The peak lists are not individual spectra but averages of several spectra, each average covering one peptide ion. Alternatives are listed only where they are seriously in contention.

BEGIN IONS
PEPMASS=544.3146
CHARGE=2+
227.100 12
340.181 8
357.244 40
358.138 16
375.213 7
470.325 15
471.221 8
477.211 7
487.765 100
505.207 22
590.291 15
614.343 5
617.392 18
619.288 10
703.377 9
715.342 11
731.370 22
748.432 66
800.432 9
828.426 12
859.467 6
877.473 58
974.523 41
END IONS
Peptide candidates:
#1 LPEMFLPLK (0.99)
Calculated monoisotopic mass: 1086.6147 Da | Intensity explained: 91% | Order not shown by the fragments: L8-K9
Peaks accounted for:
357.244 y3 +PLK
470.325 y4 +L
617.392 y5 +F
748.432 y6 +M
877.473 y7 +E
974.523 y8 +P
487.765 y8^2
340.181 b3 +LPE
471.221 b4 +M
731.370 b6 +FL
828.426 b7 +P
859.467 y7-H2O
703.377 a6
800.432 a7
227.100 int. PE
358.138 int. PEM
505.207 int. PEMF
715.342 int. PEMFLP

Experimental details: This sample is of Zea mays origin. Fragmentation | CID.